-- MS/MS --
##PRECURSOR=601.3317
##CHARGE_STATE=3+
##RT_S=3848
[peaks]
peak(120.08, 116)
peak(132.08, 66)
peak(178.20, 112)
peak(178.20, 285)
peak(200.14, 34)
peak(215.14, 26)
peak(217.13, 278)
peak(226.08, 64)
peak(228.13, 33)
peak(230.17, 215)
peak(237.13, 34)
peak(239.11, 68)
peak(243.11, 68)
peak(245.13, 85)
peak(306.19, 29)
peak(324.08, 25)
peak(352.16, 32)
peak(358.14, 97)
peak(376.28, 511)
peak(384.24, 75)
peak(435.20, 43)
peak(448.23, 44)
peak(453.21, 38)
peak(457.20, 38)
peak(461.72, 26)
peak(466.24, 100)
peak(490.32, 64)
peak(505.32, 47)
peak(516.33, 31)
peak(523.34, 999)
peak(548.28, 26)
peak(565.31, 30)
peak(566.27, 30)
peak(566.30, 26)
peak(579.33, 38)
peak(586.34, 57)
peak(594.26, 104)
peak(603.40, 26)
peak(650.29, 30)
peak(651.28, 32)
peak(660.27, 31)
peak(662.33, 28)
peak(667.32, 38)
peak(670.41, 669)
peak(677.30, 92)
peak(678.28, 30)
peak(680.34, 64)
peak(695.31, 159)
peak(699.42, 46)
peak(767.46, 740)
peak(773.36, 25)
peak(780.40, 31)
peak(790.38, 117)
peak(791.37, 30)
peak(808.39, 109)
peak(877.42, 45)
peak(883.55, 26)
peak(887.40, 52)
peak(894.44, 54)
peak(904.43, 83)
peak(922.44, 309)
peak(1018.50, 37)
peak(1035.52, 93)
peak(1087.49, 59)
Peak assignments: {"376.28": "y1", "523.34": "y2", "670.41": "y3", "767.46": "y4", "384.24": "y4 2+", "243.11": "b2", "358.14": "b3", "457.20": "b4", "594.26": "b5", "695.31": "b6", "808.39": "b7", "922.44": "b8", "461.72": "b8 2+", "1035.52": "b9", "226.08": "b2-NH3", "677.30": "b6-H2O", "678.28": "b6-NH3", "790.38": "b7-H2O", "791.37": "b7-NH3", "904.43": "b8-H2O", "453.21": "b8-NH3 2+", "1018.50": "b9-NH3", "566.27": "a5", "667.32": "a6", "780.40": "a7", "894.44": "a8", "200.14": "int IN-CO", "215.14": "int TI", "217.13": "int PF-CO", "228.13": "int IN", "237.13": "int VH", "239.11": "int HT", "245.13": "int PF", "352.16": "int DVH", "466.24": "int HTIN", "120.08": "immonium F", "230.17": "cleaved tag"}
Peptide candidates: {"NQDVHTINLPFFK[TMT6plex]": "99%"}
Chemical formula: C81[13C]4H129N20[15N]O22
Monoisotopic mass: 1800.9726 Da
Intensity explained: 80%
Bonds covered: 11 of 12

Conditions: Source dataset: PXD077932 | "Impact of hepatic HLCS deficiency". In terms of species, the sample is from Mus musculus. Experimental condition: run type: fraction series; material: liver; genotype: Hlcs floxed; time: 24 h fasted; tmt mix: eGFP-injected control and iCre-injected Hlcs liver knockout; fraction: 7. The proteins underwent trypsin digestion. MS/MS on Orbitrap Fusion Lumos, fragmentation by HCD.